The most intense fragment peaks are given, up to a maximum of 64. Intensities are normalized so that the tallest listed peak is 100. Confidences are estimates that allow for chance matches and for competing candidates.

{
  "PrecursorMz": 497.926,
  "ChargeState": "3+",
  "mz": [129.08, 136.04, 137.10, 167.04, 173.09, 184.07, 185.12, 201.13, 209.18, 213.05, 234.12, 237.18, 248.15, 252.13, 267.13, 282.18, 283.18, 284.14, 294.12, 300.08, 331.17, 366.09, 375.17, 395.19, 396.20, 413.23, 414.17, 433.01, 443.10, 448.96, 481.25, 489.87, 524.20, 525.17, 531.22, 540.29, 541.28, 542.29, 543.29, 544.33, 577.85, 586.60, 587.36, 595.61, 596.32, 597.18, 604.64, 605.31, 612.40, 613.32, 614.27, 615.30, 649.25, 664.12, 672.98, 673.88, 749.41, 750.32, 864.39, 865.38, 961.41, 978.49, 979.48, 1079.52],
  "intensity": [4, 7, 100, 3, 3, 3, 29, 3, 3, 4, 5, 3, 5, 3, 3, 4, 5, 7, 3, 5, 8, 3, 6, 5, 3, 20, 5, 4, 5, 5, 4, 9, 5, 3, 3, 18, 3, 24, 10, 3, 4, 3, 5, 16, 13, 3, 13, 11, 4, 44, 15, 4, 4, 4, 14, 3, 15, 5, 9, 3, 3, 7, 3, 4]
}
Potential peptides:
1. FK[Label:13C(6)15N(2)]ETNDK[Label:13C(6)15N(2)]AELDR[Label:13C(6)15N(4)] (prob. 99%)
Formula: C44[13C]18H100N10[15N]8O23
Share of listed intensity explained: 47%
Bond coverage: 9 of 11
Taxon: Homo sapiens
Order not fixed by the main ion series: E3-T4, E9-L10
Fragment matches: y1 = 185.12, b2-NH3 = 267.13, y2-H2O = 282.18, b2 = 284.14, y2 = 300.08, y6(2+) = 375.17, y3 or b3 = 413.23, y8(2+) = 489.87, y9(2+) or b9(2+) = 540.29, y4 = 542.29, y4 iso1 = 543.29, y10(2+) = 604.64, y5 = 613.32, y5 iso1 = 614.27, y11(2+) = 672.98, y6 = 749.41, y6 iso1 = 750.32, y7 = 864.39, y7 iso1 = 865.38, y8 = 978.49, y8 iso1 = 979.48

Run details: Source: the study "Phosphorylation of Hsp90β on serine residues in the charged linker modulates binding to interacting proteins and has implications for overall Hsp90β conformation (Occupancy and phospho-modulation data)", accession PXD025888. The specimen is from Homo sapiens. Recorded on Orbitrap Fusion. MS2 resolution: low (0.5 m/z tolerance).